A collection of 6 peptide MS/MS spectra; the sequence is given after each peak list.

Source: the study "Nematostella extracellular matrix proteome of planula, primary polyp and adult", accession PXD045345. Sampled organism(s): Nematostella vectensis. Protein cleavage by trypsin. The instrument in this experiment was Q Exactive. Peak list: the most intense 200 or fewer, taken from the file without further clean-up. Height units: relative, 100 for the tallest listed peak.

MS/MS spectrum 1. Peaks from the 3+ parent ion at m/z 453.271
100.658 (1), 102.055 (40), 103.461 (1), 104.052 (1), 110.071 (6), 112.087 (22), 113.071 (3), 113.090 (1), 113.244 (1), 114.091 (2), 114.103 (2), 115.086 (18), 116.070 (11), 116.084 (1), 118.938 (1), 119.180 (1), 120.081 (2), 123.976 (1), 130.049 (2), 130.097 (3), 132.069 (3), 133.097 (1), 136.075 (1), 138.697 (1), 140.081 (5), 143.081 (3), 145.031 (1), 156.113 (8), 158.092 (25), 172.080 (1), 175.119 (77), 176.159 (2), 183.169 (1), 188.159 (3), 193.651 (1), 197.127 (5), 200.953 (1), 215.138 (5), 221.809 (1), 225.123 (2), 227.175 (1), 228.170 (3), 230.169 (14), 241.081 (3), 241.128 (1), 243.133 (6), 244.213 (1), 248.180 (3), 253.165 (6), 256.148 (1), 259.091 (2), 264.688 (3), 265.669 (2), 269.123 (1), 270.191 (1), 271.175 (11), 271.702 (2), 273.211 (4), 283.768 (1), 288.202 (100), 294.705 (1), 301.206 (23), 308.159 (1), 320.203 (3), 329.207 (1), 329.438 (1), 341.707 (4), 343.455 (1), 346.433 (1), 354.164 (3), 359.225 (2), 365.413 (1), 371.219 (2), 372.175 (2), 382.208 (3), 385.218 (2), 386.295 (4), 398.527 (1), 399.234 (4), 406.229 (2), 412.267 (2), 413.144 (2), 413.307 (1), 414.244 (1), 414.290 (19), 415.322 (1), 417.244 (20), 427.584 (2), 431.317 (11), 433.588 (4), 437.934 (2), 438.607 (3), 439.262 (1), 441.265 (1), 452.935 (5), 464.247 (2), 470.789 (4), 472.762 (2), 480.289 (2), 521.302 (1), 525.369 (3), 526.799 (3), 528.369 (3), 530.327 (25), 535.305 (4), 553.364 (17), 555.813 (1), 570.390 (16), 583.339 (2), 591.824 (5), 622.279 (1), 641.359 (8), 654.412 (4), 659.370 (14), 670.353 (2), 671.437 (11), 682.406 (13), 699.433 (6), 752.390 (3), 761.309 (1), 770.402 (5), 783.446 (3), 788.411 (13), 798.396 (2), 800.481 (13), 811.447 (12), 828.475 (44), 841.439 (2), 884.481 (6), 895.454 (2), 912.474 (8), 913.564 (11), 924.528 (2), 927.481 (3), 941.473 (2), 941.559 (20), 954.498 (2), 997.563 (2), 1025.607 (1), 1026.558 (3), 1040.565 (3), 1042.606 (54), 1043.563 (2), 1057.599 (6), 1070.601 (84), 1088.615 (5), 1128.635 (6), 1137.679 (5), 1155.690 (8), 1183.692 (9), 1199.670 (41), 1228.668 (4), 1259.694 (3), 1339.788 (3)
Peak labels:
- y1 +R, 175.12
- y2 +L, 288.20
- y3 +E, 417.24
- y4 +L, 530.33
- y4 2+, 265.67
- y5 +E, 659.37
- y6 +E, 788.41
- y7 2+ +R, 472.76
- y8 +L, 1057.60
- b1 +(+229.16)-A, 301.21
- b2 +L, 414.29
- b3 +R, 570.39
- b4 +E, 699.43
- b5 +E, 828.48
- b6 +L, 941.56
- b7 +E, 1070.60
- b8 +L, 1183.69
- y1-NH3, 158.09
- y2-H2O, 270.19
- y2-NH3, 271.18
- y3-H2O, 399.23
- y5-H2O, 641.36
- y6-H2O, 770.40
- y7-NH3, 927.48
- y7-NH3 2+, 464.25
- y8-NH3, 1040.57
- b3-NH3, 553.36
- b4-NH3, 682.41
- b4-NH3 2+, 341.71
- b5-NH3, 811.45
- b5-NH3 2+, 406.23
- b6-NH3, 924.53
- b7-H2O 2+, 526.80
- b8-H2O 2+, 583.34
- a1, 273.21
- a2, 386.30
- a4, 671.44
- a5, 800.48
- a6, 913.56
- a7, 1042.61
- a8, 1155.69
- internal-EL-CO, 215.14
- internal-EL-H2O, 225.12
- internal-EE-H2O, 241.08
- internal-EL, 243.13
- internal-EE, 259.09
- internal-EEL-H2O, 354.16
- internal-EEL, 372.18
- imm. E, 102.06
- imm. R-NH3, 112.09
- tag ion, 230.17
- imm. R-NH3 M+1, 113.09
Proposed sequence: (+229.16)-ALREELELR
Est. probability: 99%
Mods: a TMT 6/10/11-plex tag on the N-terminus; Chemical formula: C56[13C]4H105N16[15N]O18; Share of listed intensity explained: 72%; Taxon: Nematostella vectensis

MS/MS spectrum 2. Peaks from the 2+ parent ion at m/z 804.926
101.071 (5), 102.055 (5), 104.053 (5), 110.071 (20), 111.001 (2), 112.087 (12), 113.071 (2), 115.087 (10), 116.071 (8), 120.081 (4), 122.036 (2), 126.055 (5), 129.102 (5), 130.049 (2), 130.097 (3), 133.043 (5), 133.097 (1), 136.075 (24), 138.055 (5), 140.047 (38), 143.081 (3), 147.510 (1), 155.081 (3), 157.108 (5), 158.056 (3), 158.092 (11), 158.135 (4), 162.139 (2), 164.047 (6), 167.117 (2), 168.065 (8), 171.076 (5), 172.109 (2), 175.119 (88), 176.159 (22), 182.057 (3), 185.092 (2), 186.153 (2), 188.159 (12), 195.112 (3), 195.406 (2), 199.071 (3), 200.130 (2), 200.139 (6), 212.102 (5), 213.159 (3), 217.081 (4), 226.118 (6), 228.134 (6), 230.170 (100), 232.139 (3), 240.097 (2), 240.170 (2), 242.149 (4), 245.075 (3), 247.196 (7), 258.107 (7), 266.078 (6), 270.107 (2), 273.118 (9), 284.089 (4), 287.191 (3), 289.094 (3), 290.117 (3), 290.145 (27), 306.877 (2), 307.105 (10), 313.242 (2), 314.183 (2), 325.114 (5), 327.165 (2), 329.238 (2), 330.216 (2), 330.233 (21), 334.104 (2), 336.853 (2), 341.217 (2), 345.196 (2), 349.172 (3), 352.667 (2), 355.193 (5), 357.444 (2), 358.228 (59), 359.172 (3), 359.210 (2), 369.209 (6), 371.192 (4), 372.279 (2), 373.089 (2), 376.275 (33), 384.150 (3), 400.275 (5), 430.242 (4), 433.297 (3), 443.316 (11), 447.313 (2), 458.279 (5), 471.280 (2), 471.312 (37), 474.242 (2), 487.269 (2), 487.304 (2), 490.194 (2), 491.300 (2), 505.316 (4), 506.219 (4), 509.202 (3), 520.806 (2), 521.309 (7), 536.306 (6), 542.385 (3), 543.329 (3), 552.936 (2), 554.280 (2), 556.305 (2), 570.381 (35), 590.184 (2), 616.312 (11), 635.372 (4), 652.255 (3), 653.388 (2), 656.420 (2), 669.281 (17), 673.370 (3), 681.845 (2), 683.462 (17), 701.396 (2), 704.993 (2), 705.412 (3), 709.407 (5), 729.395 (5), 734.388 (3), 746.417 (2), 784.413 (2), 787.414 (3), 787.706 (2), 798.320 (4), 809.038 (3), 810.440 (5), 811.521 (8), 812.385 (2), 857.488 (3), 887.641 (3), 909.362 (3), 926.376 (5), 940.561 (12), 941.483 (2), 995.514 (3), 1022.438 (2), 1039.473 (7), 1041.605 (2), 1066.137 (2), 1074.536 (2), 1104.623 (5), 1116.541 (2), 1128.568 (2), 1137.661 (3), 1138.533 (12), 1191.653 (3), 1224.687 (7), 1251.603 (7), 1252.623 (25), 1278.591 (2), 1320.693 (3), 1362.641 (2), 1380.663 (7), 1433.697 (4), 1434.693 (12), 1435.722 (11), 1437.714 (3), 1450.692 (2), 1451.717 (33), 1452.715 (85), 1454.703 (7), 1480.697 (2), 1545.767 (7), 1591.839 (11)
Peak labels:
- y1 +R, 175.12
- y2 +D, 290.15
- y4 +SE, 506.22
- y5 +Y, 669.28
- y6 +E, 798.32
- y7 +Q, 926.38
- y8 +L, 1039.47
- y9 +V, 1138.53
- y10 +I, 1251.60
- b1 +(+229.16)-Q, 358.23
- b2 +I, 471.31
- b3 +V, 570.38
- b4 +L, 683.46
- b5 +Q, 811.52
- b6 +E, 940.56
- y1-H2O, 157.11
- y1-NH3, 158.09
- y2-NH3, 273.12
- y5-NH3, 652.26
- y7-NH3, 909.36
- y8-NH3, 1022.44
- a1, 330.23
- a2, 443.32
- a3, 542.39
- internal-VLQ, 341.22
- internal-LQE, 371.19
- imm. Q, 101.07
- imm. E, 102.06
- imm. R-NH3, 112.09
- imm. Y, 136.08
- tag ion, 230.17
Proposed sequence: (+229.16)-QIVLQEYSEDR
Est. probability: 99%
Mods: a TMT 6/10/11-plex tag on the N-terminus; Chemical formula: C67[13C]4H114N17[15N]O24; Share of listed intensity explained: 42%; Taxon: Nematostella vectensis

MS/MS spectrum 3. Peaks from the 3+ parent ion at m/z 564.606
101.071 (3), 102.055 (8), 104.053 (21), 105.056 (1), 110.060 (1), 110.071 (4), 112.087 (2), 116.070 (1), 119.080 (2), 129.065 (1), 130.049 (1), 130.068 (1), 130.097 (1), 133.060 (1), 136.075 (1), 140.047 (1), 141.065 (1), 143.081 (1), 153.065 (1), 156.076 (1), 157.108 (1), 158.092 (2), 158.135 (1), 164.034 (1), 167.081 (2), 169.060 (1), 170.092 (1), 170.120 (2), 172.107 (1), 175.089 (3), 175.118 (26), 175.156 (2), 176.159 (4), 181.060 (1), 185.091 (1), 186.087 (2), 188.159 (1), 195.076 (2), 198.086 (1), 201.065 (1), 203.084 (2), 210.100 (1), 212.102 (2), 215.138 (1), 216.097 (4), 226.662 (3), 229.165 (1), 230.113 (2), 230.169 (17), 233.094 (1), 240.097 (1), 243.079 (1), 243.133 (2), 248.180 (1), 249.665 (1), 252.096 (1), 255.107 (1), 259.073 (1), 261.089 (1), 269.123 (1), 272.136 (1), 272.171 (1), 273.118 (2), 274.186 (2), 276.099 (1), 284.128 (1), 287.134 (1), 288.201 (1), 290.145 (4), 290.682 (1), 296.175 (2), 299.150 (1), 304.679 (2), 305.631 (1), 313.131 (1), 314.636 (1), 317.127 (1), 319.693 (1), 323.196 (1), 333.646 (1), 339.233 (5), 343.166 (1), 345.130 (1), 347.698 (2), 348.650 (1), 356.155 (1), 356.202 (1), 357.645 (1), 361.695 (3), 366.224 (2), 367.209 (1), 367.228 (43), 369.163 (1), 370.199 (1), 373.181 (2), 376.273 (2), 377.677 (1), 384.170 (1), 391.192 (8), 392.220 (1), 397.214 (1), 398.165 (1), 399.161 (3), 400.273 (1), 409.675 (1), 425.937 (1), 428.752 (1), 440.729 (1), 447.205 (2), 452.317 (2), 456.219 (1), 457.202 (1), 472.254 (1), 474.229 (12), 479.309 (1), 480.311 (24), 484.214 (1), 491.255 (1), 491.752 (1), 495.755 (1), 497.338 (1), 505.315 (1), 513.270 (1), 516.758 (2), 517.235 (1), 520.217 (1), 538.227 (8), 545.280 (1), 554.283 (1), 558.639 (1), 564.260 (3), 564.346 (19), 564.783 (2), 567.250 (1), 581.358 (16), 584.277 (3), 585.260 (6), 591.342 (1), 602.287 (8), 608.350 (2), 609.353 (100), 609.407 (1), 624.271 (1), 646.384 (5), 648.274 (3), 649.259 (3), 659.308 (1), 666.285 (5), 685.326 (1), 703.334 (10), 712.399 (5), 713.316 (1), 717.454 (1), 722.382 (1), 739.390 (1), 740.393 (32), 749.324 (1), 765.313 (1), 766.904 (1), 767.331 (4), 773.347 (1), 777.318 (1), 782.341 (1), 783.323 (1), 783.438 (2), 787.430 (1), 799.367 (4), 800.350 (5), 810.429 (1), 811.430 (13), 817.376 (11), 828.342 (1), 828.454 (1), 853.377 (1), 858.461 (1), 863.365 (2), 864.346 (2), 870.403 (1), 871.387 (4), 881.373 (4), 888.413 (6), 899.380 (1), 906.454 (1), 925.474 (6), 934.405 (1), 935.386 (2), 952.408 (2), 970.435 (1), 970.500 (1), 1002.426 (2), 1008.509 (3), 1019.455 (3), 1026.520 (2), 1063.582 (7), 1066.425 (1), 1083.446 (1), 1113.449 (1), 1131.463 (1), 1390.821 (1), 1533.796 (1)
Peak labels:
- y1 +R, 175.12
- y2 +D, 290.15
- y3 +T, 391.19
- y4 +M(+15.99), 538.23
- y5 +Q, 666.29
- y5 2+, 333.65
- y6 +T, 767.33
- y6 2+, 384.17
- y7 +N, 881.37
- y8 +A, 952.41
- y9 +M, 1083.45
- b1 +(+229.16)-H, 367.23
- b2 +L, 480.31
- b3 +E, 609.35
- b4 +M, 740.39
- b5 +A, 811.43
- b6 +N, 925.47
- b7 +T, 1026.52
- y1-H2O, 157.11
- y1-NH3, 158.09
- y2-H2O, 272.14
- y2-NH3, 273.12
- y3-H2O, 373.18
- y4-CH4SO, 474.23
- y4-H2O, 520.22
- y5-CH4SO, 602.29
- y5-H2O, 648.27
- y5-NH3, 649.26
- y6-CH4SO, 703.33
- y6-H2O, 749.32
- y7-CH4SO, 817.38
- y7-H2O, 863.37
- y7-NH3, 864.35
- y8-CH4SO, 888.41
- y8-H2O, 934.41
- y8-NH3, 935.39
- y9-CH4SO, 1019.46
- y9-NH3, 1066.43
- b3-H2O, 591.34
- b3-H2O 2+, 296.18
- b4-H2O, 722.38
- b4-H2O 2+, 361.70
- b5-H2O 2+, 397.21
- b7-H2O, 1008.51
- a1, 339.23
- a2, 452.32
- a3, 581.36
- a4, 712.40
- a5, 783.44
- internal-MA-CO, 175.09
- internal-AN, 186.09
- internal-NT-H2O, 198.09
- internal-MA, 203.08
- internal-TQ-H2O, 212.10
- internal-LE-CO, 215.14
- internal-NT, 216.10
- internal-TQ, 230.11
- internal-EM-CO, 233.09
- internal-EM-H2O, 243.08
- internal-LE, 243.13
- internal-EM, 261.09
- internal-ANT-H2O, 269.12
- internal-QM(+15.99), 276.10
- internal-ANT, 287.13
- internal-MAN, 317.13
- imm. Q, 101.07
- imm. E, 102.06
- imm. M, 104.05
- imm. H, 110.07
- imm. R-NH3, 112.09
- tag ion, 230.17
- imm. M M+1, 105.06
Proposed sequence: (+229.16)-HLEMANTQM(+15.99)TDR
Est. probability: 99%
Mods: a TMT 6/10/11-plex tag on the N-terminus and oxidation on M9; Chemical formula: C65[13C]4H115N20[15N]O24S2; Share of listed intensity explained: 74%; Taxon: Nematostella vectensis

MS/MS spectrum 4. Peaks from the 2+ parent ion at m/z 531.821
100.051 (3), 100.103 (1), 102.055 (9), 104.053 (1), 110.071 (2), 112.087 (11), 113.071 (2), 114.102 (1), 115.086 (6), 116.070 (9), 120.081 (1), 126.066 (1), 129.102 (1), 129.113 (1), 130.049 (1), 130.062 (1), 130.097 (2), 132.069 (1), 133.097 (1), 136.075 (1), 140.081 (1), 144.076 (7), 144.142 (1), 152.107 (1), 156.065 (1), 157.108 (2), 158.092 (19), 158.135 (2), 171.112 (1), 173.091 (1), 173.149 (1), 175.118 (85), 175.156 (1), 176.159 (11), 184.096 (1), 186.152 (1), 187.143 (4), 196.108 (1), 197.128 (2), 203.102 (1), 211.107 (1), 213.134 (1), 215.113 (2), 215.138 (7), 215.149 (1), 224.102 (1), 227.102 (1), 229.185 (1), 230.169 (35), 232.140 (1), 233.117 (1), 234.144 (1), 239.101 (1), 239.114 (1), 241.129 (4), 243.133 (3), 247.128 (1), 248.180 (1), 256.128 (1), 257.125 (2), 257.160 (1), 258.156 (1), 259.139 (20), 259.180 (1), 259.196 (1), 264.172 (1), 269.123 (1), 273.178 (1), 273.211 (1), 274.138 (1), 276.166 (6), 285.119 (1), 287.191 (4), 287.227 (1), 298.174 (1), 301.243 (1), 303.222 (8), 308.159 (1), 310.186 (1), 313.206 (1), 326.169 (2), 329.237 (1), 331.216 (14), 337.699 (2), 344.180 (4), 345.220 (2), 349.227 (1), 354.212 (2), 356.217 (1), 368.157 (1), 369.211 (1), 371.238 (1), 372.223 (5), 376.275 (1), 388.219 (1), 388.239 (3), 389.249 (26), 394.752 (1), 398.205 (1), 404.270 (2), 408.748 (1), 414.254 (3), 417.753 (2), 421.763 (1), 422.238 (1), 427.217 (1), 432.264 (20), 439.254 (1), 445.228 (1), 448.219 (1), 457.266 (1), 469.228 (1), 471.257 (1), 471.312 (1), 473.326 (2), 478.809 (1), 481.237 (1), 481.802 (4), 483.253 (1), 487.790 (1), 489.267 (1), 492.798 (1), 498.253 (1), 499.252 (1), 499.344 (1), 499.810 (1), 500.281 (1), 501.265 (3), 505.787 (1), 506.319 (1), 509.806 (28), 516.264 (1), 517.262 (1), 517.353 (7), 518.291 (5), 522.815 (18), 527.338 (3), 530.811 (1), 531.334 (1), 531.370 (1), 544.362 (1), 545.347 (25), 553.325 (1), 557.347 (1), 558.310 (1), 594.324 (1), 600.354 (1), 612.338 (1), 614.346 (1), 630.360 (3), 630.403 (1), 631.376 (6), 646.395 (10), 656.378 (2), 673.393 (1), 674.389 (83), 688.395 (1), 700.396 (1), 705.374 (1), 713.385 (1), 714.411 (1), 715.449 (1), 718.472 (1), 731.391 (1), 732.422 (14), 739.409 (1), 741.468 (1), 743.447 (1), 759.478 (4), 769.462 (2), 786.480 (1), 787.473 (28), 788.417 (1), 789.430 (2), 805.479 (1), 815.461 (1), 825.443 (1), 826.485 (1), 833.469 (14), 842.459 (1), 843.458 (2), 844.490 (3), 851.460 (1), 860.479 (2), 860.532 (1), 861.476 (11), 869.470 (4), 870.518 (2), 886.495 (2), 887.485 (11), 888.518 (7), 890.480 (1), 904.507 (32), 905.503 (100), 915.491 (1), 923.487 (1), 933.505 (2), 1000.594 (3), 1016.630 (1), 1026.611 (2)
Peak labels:
- y1 +R, 175.12
- y2 +T, 276.17
- y3 +L, 389.25
- y4 +E, 518.29
- y5 +I, 631.38
- y6 +T, 732.42
- b1 +(+229.16)-T, 331.22
- b2 +T, 432.26
- b3 +I, 545.35
- b4 +E, 674.39
- b5 +L, 787.47
- b6 +T, 888.52
- y1-H2O, 157.11
- y1-NH3, 158.09
- y2-H2O, 258.16
- y2-NH3, 259.14
- y3-H2O, 371.24
- y3-NH3, 372.22
- y4-H2O, 500.28
- y4-NH3, 501.27
- y5-NH3, 614.35
- y6-H2O, 714.41
- b2-H2O, 414.25
- b3-H2O, 527.34
- b4-H2O, 656.38
- b5-H2O, 769.46
- b6-H2O, 870.52
- a1, 303.22
- a2, 404.27
- a3, 517.35
- a4, 646.40
- a5, 759.48
- precursor-H2O 2+, 522.82
- internal-TI-CO, 187.14
- internal-TI-H2O, 197.13
- internal-TI, 215.14
- internal-IE, 243.13
- internal-TIE-H2O, 326.17
- internal-TIE, 344.18
- internal-IEL, 356.22
- internal-TIEL, 457.27
- imm. E, 102.06
- imm. R-NH3, 112.09
- imm. R, 129.11
- tag ion, 230.17
Proposed sequence: (+229.16)-TTIELTR
Est. probability: 99%
Mods: a TMT 6/10/11-plex tag on the N-terminus; Chemical formula: C43[13C]4H84N11[15N]O15; Share of listed intensity explained: 57%; Taxon: Nematostella vectensis

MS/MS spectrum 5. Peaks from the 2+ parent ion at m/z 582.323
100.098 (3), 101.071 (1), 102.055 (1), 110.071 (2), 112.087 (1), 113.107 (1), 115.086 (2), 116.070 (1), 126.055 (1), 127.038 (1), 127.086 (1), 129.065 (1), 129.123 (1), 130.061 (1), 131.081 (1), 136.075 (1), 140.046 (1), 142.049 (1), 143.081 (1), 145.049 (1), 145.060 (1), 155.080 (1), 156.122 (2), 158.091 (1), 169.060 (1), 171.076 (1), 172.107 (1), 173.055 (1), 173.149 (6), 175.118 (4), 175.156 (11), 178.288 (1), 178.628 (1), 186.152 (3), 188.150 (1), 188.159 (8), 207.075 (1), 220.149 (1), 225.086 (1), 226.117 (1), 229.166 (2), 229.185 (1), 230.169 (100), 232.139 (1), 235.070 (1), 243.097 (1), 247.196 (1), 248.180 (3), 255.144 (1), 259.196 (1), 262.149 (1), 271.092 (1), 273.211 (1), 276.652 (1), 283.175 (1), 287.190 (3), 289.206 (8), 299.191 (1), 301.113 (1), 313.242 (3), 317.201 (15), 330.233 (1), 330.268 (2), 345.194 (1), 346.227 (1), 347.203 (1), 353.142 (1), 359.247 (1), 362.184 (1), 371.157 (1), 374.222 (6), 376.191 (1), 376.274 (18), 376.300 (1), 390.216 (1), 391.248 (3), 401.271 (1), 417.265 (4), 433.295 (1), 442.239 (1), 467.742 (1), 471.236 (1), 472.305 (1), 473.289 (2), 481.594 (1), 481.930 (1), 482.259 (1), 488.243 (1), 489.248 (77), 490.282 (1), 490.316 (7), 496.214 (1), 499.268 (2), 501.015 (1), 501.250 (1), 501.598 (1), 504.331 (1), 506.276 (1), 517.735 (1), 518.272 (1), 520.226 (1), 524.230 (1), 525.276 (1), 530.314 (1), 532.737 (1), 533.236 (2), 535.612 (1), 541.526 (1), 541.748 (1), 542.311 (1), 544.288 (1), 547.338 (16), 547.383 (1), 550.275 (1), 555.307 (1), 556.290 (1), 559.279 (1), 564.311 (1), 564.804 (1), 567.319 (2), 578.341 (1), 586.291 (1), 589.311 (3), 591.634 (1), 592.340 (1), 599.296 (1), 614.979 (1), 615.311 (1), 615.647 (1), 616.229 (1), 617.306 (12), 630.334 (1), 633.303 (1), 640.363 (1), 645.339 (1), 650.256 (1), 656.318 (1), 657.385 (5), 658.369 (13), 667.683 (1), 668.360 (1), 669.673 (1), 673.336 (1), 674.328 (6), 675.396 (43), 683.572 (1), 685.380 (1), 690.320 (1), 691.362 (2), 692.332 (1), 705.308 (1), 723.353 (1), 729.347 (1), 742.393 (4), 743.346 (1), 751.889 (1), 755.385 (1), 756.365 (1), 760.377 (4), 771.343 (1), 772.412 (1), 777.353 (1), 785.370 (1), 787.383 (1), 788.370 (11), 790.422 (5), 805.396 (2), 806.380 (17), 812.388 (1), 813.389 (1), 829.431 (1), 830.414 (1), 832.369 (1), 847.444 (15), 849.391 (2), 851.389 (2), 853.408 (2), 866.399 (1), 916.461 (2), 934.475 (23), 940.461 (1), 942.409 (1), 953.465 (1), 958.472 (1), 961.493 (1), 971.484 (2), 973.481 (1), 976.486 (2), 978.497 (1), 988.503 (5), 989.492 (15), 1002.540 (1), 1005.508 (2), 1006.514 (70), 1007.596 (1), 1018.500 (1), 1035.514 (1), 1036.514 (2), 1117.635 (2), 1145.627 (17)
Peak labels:
- y1 +K(+229.16), 376.27
- y2 +N, 490.32
- y3 +G, 547.34
- y4 +Q, 675.40
- y5 +D, 790.42
- y6 +G, 847.44
- b1 +(+229.16)-S, 317.20
- b2 +G, 374.22
- b3 +D, 489.25
- b4 +Q, 617.31
- b5 +G, 674.33
- b6 +N, 788.37
- y1-NH3, 359.25
- y2-H2O, 472.31
- y2-NH3, 473.29
- y3-NH3, 530.31
- y4-H2O, 657.39
- y4-NH3, 658.37
- y5-H2O, 772.41
- y6-H2O, 829.43
- y6-NH3, 830.41
- b3-H2O, 471.24
- b4-H2O, 599.30
- b5-H2O, 656.32
- b6-NH3, 771.34
- a1, 289.21
- a2, 346.23
- a4, 589.31
- a6, 760.38
- internal-GD-CO, 145.06
- internal-GD, 173.06
- internal-GDQ, 301.11
- imm. Q, 101.07
- tag ion, 230.17
Proposed sequence: (+229.16)-SGDQGNK(+229.16)
Est. probability: 99%
Mods: a TMT 6/10/11-plex tag on the N-terminus and a TMT 6/10/11-plex tag on K7; Chemical formula: C42[13C]8H84N12[15N]2O17; Share of listed intensity explained: 54%; Taxon: Nematostella vectensis

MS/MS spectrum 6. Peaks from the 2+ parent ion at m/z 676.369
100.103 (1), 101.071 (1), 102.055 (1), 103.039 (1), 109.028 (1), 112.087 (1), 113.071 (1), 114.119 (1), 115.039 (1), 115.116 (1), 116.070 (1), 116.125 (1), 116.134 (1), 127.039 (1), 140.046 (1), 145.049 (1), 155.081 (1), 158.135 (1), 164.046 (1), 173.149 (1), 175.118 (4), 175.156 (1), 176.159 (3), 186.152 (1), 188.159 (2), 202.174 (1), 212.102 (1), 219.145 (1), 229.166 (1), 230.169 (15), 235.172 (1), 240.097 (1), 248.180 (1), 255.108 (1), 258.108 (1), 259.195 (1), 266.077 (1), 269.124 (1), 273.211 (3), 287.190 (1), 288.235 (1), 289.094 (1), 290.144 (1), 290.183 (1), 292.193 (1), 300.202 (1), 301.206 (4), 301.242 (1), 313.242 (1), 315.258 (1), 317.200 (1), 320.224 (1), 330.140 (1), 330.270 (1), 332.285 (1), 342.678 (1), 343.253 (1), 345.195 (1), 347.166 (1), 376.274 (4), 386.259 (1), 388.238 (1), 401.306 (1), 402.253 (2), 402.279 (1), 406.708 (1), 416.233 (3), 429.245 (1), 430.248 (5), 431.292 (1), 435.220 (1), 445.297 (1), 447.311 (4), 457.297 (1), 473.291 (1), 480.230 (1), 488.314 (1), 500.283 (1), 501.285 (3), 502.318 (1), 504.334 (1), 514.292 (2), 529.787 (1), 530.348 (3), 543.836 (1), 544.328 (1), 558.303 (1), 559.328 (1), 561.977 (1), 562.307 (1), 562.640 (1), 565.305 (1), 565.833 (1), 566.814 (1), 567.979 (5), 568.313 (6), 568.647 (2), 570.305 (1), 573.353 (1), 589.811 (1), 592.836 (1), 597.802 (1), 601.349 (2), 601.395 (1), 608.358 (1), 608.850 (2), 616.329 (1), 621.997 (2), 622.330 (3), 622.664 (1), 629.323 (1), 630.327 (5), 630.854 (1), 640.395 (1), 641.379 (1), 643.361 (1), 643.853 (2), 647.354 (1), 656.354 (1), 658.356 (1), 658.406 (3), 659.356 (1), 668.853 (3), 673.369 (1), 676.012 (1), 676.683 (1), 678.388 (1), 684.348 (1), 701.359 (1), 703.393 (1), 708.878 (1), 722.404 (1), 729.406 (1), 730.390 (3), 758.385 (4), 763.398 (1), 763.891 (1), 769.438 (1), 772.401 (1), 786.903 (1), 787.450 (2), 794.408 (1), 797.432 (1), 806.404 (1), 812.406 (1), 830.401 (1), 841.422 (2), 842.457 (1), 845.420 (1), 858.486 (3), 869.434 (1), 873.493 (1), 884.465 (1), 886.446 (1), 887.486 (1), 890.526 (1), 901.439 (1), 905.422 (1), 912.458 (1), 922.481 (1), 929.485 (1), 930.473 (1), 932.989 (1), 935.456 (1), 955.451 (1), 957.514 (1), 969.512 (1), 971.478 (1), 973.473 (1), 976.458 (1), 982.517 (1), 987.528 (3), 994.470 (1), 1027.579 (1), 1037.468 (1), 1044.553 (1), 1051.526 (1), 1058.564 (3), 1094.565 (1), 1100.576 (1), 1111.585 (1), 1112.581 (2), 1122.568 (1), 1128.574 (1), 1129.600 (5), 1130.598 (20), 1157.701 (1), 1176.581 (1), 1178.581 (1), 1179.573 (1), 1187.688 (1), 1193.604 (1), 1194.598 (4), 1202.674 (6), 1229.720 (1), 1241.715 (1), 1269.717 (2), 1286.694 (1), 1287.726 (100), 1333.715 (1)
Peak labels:
- y1 +K(+229.16), 376.27
- y2 +A, 447.31
- y4 +QM(+15.99), 722.40
- y6 +AE, 922.48
- y7 +E, 1051.53
- b1 +(+229.16)-A, 301.21
- b2 +E, 430.25
- b3 +A, 501.29
- b4 +E, 630.33
- b5 +Q, 758.39
- b6 +M(+15.99), 905.42
- b7 +A, 976.46
- y3-CH4SO, 530.35
- y4-CH4SO, 658.41
- y5-CH4SO, 787.45
- y6-CH4SO, 858.49
- y7-CH4SO, 987.53
- b6-CH4SO, 841.42
- b7-CH4SO, 912.46
- a1, 273.21
- a2, 402.25
- a3, 473.29
- a5, 730.39
- imm. Q, 101.07
- imm. E, 102.06
- tag ion, 230.17
Proposed sequence: (+229.16)-AEAEQM(+15.99)AK(+229.16)
Est. probability: 90%
Mods: a TMT 6/10/11-plex tag on the N-terminus, oxidation on M6 and a TMT 6/10/11-plex tag on K8; Chemical formula: C51[13C]8H100N12[15N]2O19S; Share of listed intensity explained: 25%; Taxon: Nematostella vectensis